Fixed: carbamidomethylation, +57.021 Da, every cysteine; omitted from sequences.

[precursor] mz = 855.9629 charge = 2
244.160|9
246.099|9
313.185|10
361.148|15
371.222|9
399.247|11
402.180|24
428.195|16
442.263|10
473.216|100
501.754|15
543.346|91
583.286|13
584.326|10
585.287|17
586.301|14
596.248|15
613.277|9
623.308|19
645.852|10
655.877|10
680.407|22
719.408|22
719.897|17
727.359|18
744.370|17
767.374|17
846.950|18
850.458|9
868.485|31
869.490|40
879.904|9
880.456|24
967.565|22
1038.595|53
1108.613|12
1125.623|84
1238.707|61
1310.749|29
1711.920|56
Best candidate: CLQALSAVSTHPSIVK
Assignment confidence: confident
PTMs: only the fixed ones | Elemental formula: C74H127N21O23S | Theoretical neutral mass: 1709.9134 Da | Precursor mass error: -1.3 ppm | Protein match: MMS19 nucleotide excision repair protein homolog (Mms19, Q9D071) | Location: 556-571 | Species: Mus musculus | Order taken from the database: C1-L2, S9-T10, P12-K16
Fragment annotation: internal LQA = 313.185 | b3 = 402.180 | b4 = 473.216 | y5 = 543.346 | b5 = 586.301 | y6 = 680.407 | y14^2 = 719.408 | b7 = 744.370 | prec-H2O^2 = 846.950 | y8 = 868.485 | y10 = 1038.595 | y11 = 1125.623 | y12 = 1238.707

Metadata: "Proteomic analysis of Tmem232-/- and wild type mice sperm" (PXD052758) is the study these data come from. This one is from Mus musculus. Conditions of this sample: material: sperm from caudal epididymis; time: 8 weeks old; multiplexed genotypes: Tmem232 knockout and wild type. The protease used was trypsin. Spectra from timsTOF Pro. Fragment m/z values are singly charged equivalents where a charge could be assigned, and as recorded otherwise.